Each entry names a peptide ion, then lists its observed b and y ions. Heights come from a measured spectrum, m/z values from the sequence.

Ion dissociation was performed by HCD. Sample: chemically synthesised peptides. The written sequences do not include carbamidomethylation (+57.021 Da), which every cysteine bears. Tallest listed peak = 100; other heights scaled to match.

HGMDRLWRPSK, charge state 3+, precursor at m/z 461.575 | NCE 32
```
147.113 = 4 (y1)
195.088 = 9 (b2)
234.145 = 2 (y2)
299.132 = 7 (b5^2)
326.128 = 2 (b3)
331.198 = 6 (y3)
337.193 = 1 (y5^2)
355.674 = 1 (b6^2)
393.735 = 1 (y6^2)
441.155 = 7 (b4)
448.713 = 1 (b7^2)
471.785 = 15 (y7^2)
487.299 = 2 (y4)
526.764 = 2 (b8^2)
529.299 = 2 (y8^2)
594.819 = 9 (y9^2)
618.806 = 2 (b10^2)
623.330 = 100 (y10^2)
673.378 = 4 (y5)
786.462 = 4 (y6)
896.420 = 1 (b7)
```

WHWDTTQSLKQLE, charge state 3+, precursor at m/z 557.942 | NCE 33
```
148.060 = 100 (y1)
261.145 = 14 (y2)
324.146 = 79 (b2)
363.653 = 4 (b5^2)
389.203 = 11 (y3)
414.177 = 4 (b6^2)
510.225 = 18 (b3)
517.298 = 26 (y4)
625.252 = 16 (b4)
630.382 = 11 (y5)
706.341 = 13 (b11^2)
717.414 = 33 (y6)
726.299 = 13 (b5)
827.347 = 8 (b6)
955.406 = 3 (b7)
1042.438 = 4 (b8)
1155.522 = 7 (b9)
1283.617 = 3 (b10)
```

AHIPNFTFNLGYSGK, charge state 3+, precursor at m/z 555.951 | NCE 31
```
147.113 = 8 (y1)
204.134 = 17 (y2)
209.103 = 53 (b2)
267.145 = 3 (b5^2)
291.166 = 42 (y3)
312.671 = 2 (y6^2)
322.187 = 100 (b3)
340.679 = 4 (b6^2)
369.693 = 1 (y7^2)
391.203 = 7 (b7^2)
419.240 = 1 (b4)
454.230 = 18 (y4)
464.737 = 1 (b8^2)
511.251 = 95 (y5)
521.759 = 1 (b9^2)
533.283 = 42 (b5)
578.301 = 1 (b10^2)
624.335 = 42 (y6)
672.833 = 1 (y12^2)
680.352 = 36 (b6)
738.378 = 54 (y7)
781.399 = 13 (b7)
885.446 = 42 (y8)
928.468 = 6 (b8)
986.494 = 9 (y9)
1042.510 = 9 (b9)
1133.563 = 1 (y10)
```

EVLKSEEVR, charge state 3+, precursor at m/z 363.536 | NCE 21
```
175.119 = 8 (y1)
229.118 = 2 (b2)
274.187 = 28 (y2)
310.156 = 8 (y5^2)
374.203 = 100 (y6^2)
403.230 = 42 (y3)
430.745 = 100 (y7^2)
480.280 = 4 (y8^2)
532.273 = 9 (y4)
619.305 = 56 (y5)
747.400 = 3 (y6)
```

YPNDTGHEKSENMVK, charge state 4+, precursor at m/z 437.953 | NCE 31
```
147.113 = 78 (y1)
246.181 = 21 (y2)
261.123 = 19 (b2)
367.850 = 9 (y9^3)
377.222 = 5 (y3)
418.221 = 9 (y7^2)
420.540 = 6 (y11^3)
482.742 = 7 (y8^2)
491.265 = 15 (y4)
496.896 = 6 (y13^3)
529.247 = 100 (y14^3)
551.271 = 17 (y9^2)
565.249 = 10 (b10^2)
579.782 = 30 (y10^2)
591.241 = 18 (b5)
620.307 = 11 (y5)
630.306 = 31 (y11^2)
687.820 = 34 (y12^2)
707.339 = 27 (y6)
744.841 = 86 (y13^2)
964.477 = 11 (y8)
```

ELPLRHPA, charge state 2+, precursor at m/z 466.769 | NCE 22
```
187.108 = 29 (y2)
243.134 = 15 (b2)
345.706 = 100 (y6^2)
402.248 = 8 (y7^2)
422.245 = 4 (b7^2)
480.268 = 2 (y4)
593.352 = 3 (y5)
690.405 = 58 (y6)
746.431 = 27 (b6)
```

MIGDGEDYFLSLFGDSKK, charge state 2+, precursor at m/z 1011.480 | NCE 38
```
147.113 = 27 (y1)
245.132 = 28 (b2)
275.208 = 21 (y2)
302.153 = 11 (b3)
362.240 = 69 (y3)
477.267 = 23 (y4)
534.288 = 64 (y5)
681.357 = 71 (y6)
794.441 = 28 (y7)
881.473 = 100 (y8)
994.557 = 44 (y9)
1141.625 = 48 (y10)
1304.688 = 15 (y11)
```

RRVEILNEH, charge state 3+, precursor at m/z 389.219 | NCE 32
```
156.077 = 100 (y1)
157.108 = 3 (b2^2)
206.643 = 1 (b3^2)
271.164 = 29 (b4^2)
285.119 = 3 (y2)
327.706 = 11 (b5^2)
384.248 = 18 (b6^2)
399.162 = 5 (y3)
441.269 = 60 (b7^2)
505.791 = 39 (b8^2)
512.246 = 6 (y4)
541.320 = 1 (b4)
625.330 = 1 (y5)
654.405 = 2 (b5)
767.489 = 3 (b6)
881.532 = 6 (b7)
```

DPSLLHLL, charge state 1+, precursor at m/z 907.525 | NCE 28
```
245.186 = 2 (y2)
300.119 = 6 (b3)
382.245 = 84 (y3)
413.203 = 13 (b4)
495.329 = 18 (y4)
526.287 = 36 (b5)
608.413 = 8 (y5)
663.346 = 87 (b6)
695.445 = 8 (y6)
776.430 = 90 (b7)
792.498 = 100 (y7)
```

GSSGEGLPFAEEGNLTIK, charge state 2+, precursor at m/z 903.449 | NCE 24
```
147.113 = 1 (y1)
260.197 = 1 (y2)
361.245 = 2 (y3)
418.157 = 3 (b5)
474.329 = 1 (y4)
475.178 = 2 (b6)
588.262 = 14 (b7)
609.822 = 8 (y11^2)
645.393 = 3 (y6)
666.364 = 2 (y12^2)
685.315 = 1 (b8)
694.875 = 1 (y13^2)
759.396 = 1 (y14^2)
774.436 = 2 (y7)
787.907 = 1 (y15^2)
831.423 = 2 (y16^2)
832.384 = 2 (b9)
974.515 = 7 (y9)
1032.463 = 1 (b11)
1121.584 = 3 (y10)
1161.506 = 1 (b12)
1218.636 = 100 (y11)
1331.721 = 2 (y12)
1388.742 = 9 (y13)
1445.654 = 1 (b15)
1517.785 = 1 (y14)
1546.702 = 1 (b16)
1574.806 = 1 (y15)
```